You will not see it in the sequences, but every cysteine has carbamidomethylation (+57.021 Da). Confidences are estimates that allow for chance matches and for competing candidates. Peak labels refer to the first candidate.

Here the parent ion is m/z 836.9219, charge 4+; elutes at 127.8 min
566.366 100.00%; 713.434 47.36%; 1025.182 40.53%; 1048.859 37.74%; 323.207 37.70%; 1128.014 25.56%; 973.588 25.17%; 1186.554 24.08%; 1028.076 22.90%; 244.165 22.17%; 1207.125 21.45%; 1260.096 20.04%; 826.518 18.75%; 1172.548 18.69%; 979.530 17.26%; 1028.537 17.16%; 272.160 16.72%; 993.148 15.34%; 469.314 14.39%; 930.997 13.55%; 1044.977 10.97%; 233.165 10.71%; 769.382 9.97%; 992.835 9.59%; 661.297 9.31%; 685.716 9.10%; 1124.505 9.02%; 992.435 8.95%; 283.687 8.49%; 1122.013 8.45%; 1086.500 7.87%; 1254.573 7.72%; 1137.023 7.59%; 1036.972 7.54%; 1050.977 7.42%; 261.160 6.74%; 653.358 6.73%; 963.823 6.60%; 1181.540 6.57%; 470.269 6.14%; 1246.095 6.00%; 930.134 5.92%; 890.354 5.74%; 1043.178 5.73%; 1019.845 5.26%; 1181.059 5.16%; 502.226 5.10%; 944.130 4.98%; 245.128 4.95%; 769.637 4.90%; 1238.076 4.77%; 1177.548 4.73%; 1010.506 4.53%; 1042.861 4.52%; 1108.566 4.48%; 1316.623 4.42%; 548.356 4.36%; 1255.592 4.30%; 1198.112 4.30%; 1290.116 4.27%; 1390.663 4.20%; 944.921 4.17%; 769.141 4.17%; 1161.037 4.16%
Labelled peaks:
* 233.165 = internal FI-CO
* 244.165 = y2
* 245.128 = internal FP
* 261.160 = internal FI
* 272.160 = b3
* 283.687 = y5(2+)
* 323.207 = internal PPK
* 469.314 = y4
* 566.366 = y5
* 653.358 = y18(3+)
* 661.297 = internal PSTCSK
* 685.716 = y19(3+)
* 713.434 = y6
* 769.141 = y28(4+)
* 826.518 = y7
* 930.134 = y25(3+)
* 930.997 = y17(2+)
* 963.823 = y26(3+)
* 973.588 = y8
* 979.530 = y18(2+)
* 992.835 = y27(3+)
* 1025.182 = y28(3+)
* 1044.977 = b20(2+)
* 1048.859 = y29(3+)
* 1128.014 = b22-H2O(2+)
* 1137.023 = b22(2+)
* 1177.548 = b23-H2O(2+)
* 1186.554 = b23(2+)
* 1198.112 = y22-H2O(2+)
* 1207.125 = y22(2+)
* 1260.096 = b24(2+)
* 1316.623 = b25(2+)
Peptide: TVAPSTCSKPTCPPPELLGGPSVFIFPPKPK, carrying a calcium ion in place of two protons (+37.947 Da) at an undetermined site
Posterior probability: 0.90
Observed mass: 3343.658 Da

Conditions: The sample comes from Mus musculus. Experimental condition: material: embryonic stem cells; genotype: Usp7 knockout; treatment: anti-USP7 immunoprecipitation; extract: USP7 immunoprecipitate. Digestion of the proteins employed trypsin. For these measurements the instrument was Q Exactive Plus.